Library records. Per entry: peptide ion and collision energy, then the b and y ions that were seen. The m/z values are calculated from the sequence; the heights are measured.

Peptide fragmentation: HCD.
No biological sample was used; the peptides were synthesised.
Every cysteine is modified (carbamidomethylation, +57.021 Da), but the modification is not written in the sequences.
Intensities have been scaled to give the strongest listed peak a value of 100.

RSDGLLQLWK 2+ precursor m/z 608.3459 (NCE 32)
```text
883.500: 100.00 b8
770.416: 85.99 b7
333.192: 58.01 y2
147.113: 56.98 y1
1069.579: 36.01 b9
642.357: 27.00 b6
529.273: 24.00 b5
359.167: 21.00 b3
321.682: 20.00 b6^2
446.276: 13.00 y3
535.293: 8.00 b9^2
857.524: 6.00 y7
```

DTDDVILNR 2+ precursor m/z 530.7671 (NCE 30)
```text
515.330: 100.00 y4
844.452: 70.02 y7
402.246: 54.98 y3
729.425: 40.99 y6
614.398: 37.99 y5
217.082: 37.01 b2
447.136: 36.01 b4
289.162: 18.01 y2
175.119: 17.00 y1
546.204: 15.00 b5
332.109: 13.00 b3
```

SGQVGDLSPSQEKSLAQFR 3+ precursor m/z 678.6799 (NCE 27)
```text
831.926: 100.00 y15^2
881.460: 42.99 y16^2
645.844: 29.00 y11^2
273.119: 25.00 b3
689.360: 25.00 y12^2
745.902: 18.01 y13^2
803.415: 14.00 y14^2
372.188: 7.00 b4
1290.680: 5.00 y11
145.061: 4.00 b2
721.399: 4.00 y6
849.494: 3.00 y7
521.283: 2.00 y4
597.317: 2.00 y10^2
978.537: 2.00 y8
429.209: 1.00 b5
544.236: 1.00 b6
634.367: 1.00 y5
657.320: 1.00 b7
```

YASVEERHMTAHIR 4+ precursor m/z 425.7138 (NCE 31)
```text
640.320: 100.00 y10^2
575.799: 36.01 y9^2
689.854: 30.00 y11^2
733.370: 30.00 y12^2
597.347: 26.00 y5
175.119: 24.00 y1
496.299: 18.01 y4
489.249: 17.00 y12^3
425.262: 14.00 y3
511.277: 13.00 y8^2
235.108: 10.00 b2
460.238: 10.00 y11^3
728.387: 9.00 y6
865.446: 8.00 y7
288.203: 6.00 y2
512.928: 6.00 y13^3
213.135: 5.00 y3^2
384.201: 5.00 y9^3
364.697: 4.00 y6^2
421.208: 4.00 b4
433.227: 4.00 y7^2
248.653: 2.00 y4^2
299.177: 2.00 y5^2
427.216: 2.00 y10^3
552.251: 2.00 b9^2
341.187: 1.00 y8^3
```

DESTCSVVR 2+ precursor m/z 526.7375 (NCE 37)
```text
808.398: 100.00 y7
620.318: 62.01 y5
245.077: 46.00 b2
460.288: 42.99 y4
721.366: 42.99 y6
175.119: 28.00 y1
274.187: 14.00 y2
373.256: 12.00 y3
310.663: 5.00 y5^2
332.109: 4.00 b3
361.187: 2.00 y6^2
```

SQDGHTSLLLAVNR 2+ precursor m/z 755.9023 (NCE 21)
```text
459.267: 100.00 y4
986.599: 89.01 y9
525.205: 77.00 b5
885.552: 68.02 y8
648.357: 62.01 y12^2
626.253: 60.99 b6
685.436: 48.00 y6
939.453: 43.99 b9
1052.537: 41.99 b10
572.352: 40.99 y5
289.162: 37.99 y2
388.230: 33.01 y3
590.844: 23.00 y11^2
798.520: 18.01 y7
175.119: 16.00 y1
216.098: 16.00 b2
562.333: 16.00 y10^2
826.369: 15.00 b8
```